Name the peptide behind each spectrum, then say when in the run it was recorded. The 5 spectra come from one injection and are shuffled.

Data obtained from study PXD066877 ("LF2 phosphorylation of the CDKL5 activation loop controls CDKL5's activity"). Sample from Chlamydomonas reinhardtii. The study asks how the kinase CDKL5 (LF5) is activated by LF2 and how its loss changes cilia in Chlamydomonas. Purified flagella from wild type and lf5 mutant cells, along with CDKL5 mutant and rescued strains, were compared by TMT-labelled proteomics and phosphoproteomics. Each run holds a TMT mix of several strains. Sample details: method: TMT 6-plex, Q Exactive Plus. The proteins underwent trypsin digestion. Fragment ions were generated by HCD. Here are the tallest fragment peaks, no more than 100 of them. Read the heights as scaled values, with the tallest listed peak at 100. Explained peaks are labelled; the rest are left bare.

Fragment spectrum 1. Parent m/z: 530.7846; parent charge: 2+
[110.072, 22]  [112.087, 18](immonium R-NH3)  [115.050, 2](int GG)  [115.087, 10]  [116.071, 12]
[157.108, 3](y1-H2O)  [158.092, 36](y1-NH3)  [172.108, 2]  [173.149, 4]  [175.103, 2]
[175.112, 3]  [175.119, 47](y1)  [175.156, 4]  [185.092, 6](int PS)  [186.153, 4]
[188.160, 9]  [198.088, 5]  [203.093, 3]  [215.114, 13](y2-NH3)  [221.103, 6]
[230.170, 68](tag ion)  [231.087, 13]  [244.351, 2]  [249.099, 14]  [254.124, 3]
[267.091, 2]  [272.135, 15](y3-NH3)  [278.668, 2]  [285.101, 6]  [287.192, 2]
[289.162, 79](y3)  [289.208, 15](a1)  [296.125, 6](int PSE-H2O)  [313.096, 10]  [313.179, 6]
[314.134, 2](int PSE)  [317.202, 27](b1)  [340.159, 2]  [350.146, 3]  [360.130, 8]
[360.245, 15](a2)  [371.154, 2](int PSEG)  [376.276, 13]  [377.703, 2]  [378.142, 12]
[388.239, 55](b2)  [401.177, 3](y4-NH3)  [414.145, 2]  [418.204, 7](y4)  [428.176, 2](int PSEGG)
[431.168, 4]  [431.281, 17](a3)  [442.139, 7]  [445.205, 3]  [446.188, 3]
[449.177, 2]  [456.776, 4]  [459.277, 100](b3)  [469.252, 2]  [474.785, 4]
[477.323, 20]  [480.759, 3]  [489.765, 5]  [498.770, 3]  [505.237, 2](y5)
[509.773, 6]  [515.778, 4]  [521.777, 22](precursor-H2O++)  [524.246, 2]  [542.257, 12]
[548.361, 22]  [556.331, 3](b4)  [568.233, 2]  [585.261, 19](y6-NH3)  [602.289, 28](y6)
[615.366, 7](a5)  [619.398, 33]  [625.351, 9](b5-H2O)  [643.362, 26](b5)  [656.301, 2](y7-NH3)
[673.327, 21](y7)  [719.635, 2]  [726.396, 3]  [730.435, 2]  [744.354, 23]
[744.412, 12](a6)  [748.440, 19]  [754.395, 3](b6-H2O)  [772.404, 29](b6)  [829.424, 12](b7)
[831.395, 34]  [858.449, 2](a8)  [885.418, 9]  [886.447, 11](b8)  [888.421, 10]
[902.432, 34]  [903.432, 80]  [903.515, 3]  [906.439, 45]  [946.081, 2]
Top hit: (tmt)-SAAPSEGGR (confidence 99%)
RT (min): 80.2

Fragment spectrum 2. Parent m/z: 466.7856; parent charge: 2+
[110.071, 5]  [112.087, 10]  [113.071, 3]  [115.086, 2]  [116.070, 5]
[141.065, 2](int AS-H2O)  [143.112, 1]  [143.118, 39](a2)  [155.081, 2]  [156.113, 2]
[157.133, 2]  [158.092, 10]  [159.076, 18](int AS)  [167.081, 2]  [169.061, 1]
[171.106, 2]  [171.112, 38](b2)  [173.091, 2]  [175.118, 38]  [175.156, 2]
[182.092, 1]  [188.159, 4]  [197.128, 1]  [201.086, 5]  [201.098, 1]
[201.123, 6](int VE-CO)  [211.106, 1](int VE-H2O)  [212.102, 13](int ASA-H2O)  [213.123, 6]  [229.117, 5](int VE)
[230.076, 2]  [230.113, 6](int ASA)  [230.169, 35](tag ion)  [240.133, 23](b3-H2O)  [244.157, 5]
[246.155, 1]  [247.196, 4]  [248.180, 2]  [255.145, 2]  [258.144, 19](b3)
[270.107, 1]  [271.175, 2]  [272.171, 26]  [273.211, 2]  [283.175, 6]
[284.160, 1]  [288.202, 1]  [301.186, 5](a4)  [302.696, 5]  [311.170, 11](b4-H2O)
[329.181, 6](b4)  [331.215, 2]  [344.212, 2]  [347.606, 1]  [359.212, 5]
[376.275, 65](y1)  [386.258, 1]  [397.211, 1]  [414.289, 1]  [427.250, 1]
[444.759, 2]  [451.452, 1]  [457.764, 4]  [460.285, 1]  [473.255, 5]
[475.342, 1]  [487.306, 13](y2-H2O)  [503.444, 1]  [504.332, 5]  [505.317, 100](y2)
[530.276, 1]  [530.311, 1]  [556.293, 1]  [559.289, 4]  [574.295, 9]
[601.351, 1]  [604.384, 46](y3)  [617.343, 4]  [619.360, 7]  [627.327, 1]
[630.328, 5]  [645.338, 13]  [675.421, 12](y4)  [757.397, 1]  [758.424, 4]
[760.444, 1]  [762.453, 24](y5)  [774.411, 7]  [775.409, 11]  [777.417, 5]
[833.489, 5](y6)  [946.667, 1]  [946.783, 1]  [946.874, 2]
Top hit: VASAVEK(tmt) (confidence 99%)
RT (min): 107.9

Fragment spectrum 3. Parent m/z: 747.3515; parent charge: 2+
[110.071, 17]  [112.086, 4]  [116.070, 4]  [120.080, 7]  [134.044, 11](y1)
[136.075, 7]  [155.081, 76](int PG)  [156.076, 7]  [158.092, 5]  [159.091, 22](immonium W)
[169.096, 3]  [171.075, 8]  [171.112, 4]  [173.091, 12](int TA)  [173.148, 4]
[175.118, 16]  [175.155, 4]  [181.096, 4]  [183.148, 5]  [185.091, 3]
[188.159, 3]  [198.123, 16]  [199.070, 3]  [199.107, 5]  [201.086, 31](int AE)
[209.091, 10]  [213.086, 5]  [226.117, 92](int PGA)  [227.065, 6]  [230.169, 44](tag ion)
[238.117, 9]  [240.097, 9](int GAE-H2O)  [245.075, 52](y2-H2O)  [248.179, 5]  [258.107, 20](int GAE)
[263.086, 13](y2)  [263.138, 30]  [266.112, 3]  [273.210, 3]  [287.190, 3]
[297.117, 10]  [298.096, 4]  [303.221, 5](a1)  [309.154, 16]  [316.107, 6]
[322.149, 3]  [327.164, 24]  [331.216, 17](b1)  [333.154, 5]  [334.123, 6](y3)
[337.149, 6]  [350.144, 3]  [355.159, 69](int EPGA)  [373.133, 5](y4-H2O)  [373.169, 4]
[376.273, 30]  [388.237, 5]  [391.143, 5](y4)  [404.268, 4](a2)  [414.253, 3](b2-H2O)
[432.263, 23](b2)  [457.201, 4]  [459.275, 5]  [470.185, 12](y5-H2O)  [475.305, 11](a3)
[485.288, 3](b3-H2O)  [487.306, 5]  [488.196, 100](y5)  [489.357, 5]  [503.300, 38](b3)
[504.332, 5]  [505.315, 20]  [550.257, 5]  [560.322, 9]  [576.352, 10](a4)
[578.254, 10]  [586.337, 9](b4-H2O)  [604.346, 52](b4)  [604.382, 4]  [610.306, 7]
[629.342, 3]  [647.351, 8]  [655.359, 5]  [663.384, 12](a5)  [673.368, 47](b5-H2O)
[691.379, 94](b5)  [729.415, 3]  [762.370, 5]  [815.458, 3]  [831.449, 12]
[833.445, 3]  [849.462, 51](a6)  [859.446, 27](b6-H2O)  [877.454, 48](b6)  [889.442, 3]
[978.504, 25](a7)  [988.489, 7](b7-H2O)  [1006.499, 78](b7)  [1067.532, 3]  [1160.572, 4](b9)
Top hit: (tmt)-TTATSWEPGAED (confidence 99%)
RT (min): 227.8

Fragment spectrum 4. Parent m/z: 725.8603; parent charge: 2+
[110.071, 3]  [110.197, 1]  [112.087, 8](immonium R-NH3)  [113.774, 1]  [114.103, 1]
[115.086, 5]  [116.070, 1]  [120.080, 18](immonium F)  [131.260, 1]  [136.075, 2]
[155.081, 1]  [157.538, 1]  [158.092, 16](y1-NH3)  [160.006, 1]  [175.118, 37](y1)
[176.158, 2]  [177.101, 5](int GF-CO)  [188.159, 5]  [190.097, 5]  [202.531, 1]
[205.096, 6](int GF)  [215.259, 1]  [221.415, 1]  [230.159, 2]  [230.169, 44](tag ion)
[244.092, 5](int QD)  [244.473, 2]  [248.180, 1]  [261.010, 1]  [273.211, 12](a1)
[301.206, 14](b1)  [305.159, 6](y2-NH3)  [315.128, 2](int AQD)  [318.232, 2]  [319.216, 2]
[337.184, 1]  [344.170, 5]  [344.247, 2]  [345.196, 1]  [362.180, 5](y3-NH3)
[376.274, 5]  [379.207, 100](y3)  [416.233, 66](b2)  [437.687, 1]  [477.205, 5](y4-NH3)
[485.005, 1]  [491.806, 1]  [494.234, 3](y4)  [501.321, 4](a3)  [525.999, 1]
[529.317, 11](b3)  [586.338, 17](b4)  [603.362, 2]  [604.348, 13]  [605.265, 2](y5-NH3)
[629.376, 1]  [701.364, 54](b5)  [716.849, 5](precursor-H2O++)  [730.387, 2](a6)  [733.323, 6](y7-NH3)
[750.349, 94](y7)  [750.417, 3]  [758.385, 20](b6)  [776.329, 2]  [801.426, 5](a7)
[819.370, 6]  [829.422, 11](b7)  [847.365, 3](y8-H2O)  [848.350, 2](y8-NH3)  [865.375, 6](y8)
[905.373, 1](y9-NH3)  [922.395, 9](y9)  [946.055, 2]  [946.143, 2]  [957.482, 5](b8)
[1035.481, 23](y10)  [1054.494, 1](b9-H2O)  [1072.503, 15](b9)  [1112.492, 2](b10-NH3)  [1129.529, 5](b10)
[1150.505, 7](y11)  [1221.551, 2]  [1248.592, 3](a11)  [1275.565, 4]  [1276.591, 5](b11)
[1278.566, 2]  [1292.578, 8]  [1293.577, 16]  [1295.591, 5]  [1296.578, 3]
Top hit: (tmt)-ADLGN(deam)GAQDGFR (confidence 99%)
RT (min): 209.5

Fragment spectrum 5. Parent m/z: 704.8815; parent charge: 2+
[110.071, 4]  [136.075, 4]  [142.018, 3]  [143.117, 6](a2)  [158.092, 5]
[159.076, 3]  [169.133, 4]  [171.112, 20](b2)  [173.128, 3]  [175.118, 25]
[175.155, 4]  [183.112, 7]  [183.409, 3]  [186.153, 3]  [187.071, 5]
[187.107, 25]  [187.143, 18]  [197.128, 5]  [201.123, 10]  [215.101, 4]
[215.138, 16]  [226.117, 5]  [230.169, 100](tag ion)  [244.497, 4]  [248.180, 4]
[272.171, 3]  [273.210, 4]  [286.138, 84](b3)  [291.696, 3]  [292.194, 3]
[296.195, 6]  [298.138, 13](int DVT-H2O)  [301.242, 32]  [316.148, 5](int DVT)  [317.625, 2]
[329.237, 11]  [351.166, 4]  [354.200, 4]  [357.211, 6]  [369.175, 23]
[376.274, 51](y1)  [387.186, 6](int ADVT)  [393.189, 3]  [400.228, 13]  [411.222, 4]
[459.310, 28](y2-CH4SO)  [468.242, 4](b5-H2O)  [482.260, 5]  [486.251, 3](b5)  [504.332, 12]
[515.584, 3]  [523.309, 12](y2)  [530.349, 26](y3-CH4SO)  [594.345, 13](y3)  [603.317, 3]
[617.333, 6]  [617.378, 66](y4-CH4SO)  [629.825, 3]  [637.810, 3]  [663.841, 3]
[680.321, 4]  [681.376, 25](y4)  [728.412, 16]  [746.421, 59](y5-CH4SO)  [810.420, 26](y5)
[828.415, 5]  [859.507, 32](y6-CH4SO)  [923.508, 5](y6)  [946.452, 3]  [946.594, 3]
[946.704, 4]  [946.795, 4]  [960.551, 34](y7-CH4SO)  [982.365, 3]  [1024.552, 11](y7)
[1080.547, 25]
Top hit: VADVTLESAM(ox)K(tmt) (confidence 99%)
RT (min): 194.7